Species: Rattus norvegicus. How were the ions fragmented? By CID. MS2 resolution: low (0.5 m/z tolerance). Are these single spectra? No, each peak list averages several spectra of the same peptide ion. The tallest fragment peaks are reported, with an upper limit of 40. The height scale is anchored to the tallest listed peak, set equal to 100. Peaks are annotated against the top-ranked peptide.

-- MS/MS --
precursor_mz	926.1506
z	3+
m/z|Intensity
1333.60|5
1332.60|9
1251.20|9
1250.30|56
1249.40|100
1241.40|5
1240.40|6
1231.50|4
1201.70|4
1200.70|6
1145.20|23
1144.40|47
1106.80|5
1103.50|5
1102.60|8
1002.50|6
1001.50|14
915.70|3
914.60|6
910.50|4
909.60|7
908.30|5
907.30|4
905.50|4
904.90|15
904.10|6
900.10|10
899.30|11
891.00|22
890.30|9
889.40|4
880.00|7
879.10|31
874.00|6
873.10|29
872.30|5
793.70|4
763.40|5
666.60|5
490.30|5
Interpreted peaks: 490.30 = b5+, 873.10 = y23-H2O+++ or y23-NH3+++, 879.10 = y23+++, 909.60 = y15++, 1001.50 = y8+, 1002.50 = y8+ M+1, 1102.60 = y9+, 1103.50 = y9+ M+1, 1144.40 = y20++, 1200.70 = y21++, 1231.50 = y10+, 1249.40 = y22++, 1332.60 = y11+, 1333.60 = y11+ M+1
Candidate: AAHPIPGSLDVC[+57.0215]LITETPLEEVMKR (0.90)
Modified residues: carbamidomethylation on C12 | Elemental formula: C121H202N32O38S2 | Theoretical neutral mass: 2775.4299 Da